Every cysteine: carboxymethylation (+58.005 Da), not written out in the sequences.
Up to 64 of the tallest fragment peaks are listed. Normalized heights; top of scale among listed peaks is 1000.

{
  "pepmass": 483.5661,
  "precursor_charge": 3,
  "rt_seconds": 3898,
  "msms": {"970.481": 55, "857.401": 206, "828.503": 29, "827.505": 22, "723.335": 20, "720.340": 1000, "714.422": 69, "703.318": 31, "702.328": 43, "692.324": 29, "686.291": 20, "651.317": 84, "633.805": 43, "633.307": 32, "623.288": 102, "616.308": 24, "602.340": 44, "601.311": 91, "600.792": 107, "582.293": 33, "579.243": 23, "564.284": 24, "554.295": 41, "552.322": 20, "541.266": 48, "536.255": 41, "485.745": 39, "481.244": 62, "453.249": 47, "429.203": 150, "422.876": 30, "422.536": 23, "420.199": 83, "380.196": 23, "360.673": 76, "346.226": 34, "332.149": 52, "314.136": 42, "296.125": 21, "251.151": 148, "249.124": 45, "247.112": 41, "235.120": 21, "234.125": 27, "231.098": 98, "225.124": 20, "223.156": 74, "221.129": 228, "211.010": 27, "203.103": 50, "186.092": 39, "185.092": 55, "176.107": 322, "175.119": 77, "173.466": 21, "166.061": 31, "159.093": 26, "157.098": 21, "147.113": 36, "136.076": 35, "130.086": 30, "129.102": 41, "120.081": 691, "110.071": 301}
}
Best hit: FTTEIHPSCVTR (99%)
Modifications: only the fixed ones
Formula: C62H97N17O21S
Intensity explained: 74%
Source protein: Ephrin type-A receptor 2 (EPHA2, P29317)
Protein's organism: Homo sapiens
Measured neutral mass: 1447.676 Da
Order taken from the database: T3-E4, C9-T11
Peak assignments: 720.34 (y6) | 120.08 (F immonium) | 110.07 (H immonium) | 221.13 (a2) | 857.40 (y7) | 429.20 (y7++) | 251.15 (internal-IH) | 600.79 (y10++) | 623.29 (y5) | 231.10 (internal-TE) | 651.32 (y11++) | 420.20 (y7-H2O++) | 175.12 (y1) | 360.67 (y6++) | 223.16 (internal-IH-CO) | 481.24 (internal-TEIH) | 185.09 (internal-PS) | 970.48 (y8) | 332.15 (internal-TTE) | 203.10 (internal-TT) | 541.27 (y9-H2O++) | 249.12 (b2) | 702.33 (y6-H2O) | 314.14 (internal-TTE-H2O) | 536.26 (y4) | 485.75 (y8++) | 703.32 (y6-NH3) | 380.20 (internal-EIH) | 157.10 (internal-PS-CO) | 235.12 (internal-HP)

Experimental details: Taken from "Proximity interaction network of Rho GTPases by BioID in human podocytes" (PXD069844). Source species: Homo sapiens. Experimental condition: material: immortalized podocytes, streptavidin pulldown; treatment: BioID bait Rac1; genotype: nucleotide-free mutant. Digested with trypsin. Recorded on Orbitrap Fusion.